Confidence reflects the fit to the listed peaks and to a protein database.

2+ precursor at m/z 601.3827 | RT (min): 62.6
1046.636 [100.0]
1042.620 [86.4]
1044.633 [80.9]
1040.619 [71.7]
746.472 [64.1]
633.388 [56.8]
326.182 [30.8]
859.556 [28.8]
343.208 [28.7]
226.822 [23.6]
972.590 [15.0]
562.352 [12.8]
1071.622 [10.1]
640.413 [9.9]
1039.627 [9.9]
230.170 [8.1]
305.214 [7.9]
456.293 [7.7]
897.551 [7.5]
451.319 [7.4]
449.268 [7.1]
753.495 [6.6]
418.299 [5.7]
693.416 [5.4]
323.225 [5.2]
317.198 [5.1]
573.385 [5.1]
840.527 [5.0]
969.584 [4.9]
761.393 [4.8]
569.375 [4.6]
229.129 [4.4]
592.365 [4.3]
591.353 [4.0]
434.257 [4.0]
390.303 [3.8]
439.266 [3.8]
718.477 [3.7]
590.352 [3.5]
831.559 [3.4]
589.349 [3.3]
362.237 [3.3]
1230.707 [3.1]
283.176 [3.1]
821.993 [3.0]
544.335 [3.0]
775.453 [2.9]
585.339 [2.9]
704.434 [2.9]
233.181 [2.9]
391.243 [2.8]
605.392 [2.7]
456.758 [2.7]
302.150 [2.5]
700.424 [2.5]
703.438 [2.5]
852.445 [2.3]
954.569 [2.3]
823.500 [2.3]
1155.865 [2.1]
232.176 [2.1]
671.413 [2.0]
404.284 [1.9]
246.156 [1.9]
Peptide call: [TMTpro]-GSLAIIPAR (secure, 99%)
Modified residues: a TMTpro tag on the N-terminus
Elemental formula: C48[13C]7H97N13[15N]2O14
Calculated mass: 1200.7515 Da
Mass error: -0.5 ppm
Intensity explained: 36%
Backbone bonds with an ion: 7 of 8
Source protein: Probable acylneuraminate cytidylyltransferase (neuA, Q6MME8)
Position in protein: 7-15
Protein's organism: Bdellovibrio bacteriovorus
Peak labels:
1046.636 [100.0] (n/a)
1042.620 [86.4] (n/a)
1044.633 [80.9] (n/a)
1040.619 [71.7] (n/a)
746.472 [64.1] (b5)
633.388 [56.8] (b4)
326.182 [30.8] (y3-NH3)
859.556 [28.8] (b6)
343.208 [28.7] (y3)
226.822 [23.6] (n/a)
972.590 [15.0] (n/a)
562.352 [12.8] (b3)
1071.622 [10.1] (n/a)
640.413 [9.9] (y6)
1039.627 [9.9] (n/a)
230.170 [8.1] (n/a)
305.214 [7.9] (intact tag)
456.293 [7.7] (y4)
897.551 [7.5] (n/a)
451.319 [7.4] (n/a)
449.268 [7.1] (b2)
753.495 [6.6] (y7)
418.299 [5.7] (n/a)
693.416 [5.4] (n/a)
323.225 [5.2] (n/a)
317.198 [5.1] (n/a)
573.385 [5.1] (n/a)
840.527 [5.0] (y8)
969.584 [4.9] (n/a)
761.393 [4.8] (n/a)
569.375 [4.6] (y5)
229.129 [4.4] (y2-NH3)
592.365 [4.3] (n/a)
591.353 [4.0] (n/a)
434.257 [4.0] (n/a)
390.303 [3.8] (n/a)
439.266 [3.8] (y4-NH3)
718.477 [3.7] (a5)
590.352 [3.5] (n/a)
831.559 [3.4] (a6)
589.349 [3.3] (n/a)
362.237 [3.3] (b1)
1230.707 [3.1] (n/a)
283.176 [3.1] (n/a)
821.993 [3.0] (n/a)
544.335 [3.0] (b3-H2O)
775.453 [2.9] (n/a)
585.339 [2.9] (n/a)
704.434 [2.9] (n/a)
233.181 [2.9] (n/a)
391.243 [2.8] (n/a)
605.392 [2.7] (a4)
456.758 [2.7] (n/a)
302.150 [2.5] (n/a)
700.424 [2.5] (n/a)
703.438 [2.5] (n/a)
852.445 [2.3] (n/a)
954.569 [2.3] (n/a)
823.500 [2.3] (y8-NH3)
1155.865 [2.1] (n/a)
232.176 [2.1] (n/a)
671.413 [2.0] (n/a)
404.284 [1.9] (n/a)
246.156 [1.9] (y2)

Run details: Digestion: trypsin. Source instrument: Orbitrap Fusion Lumos.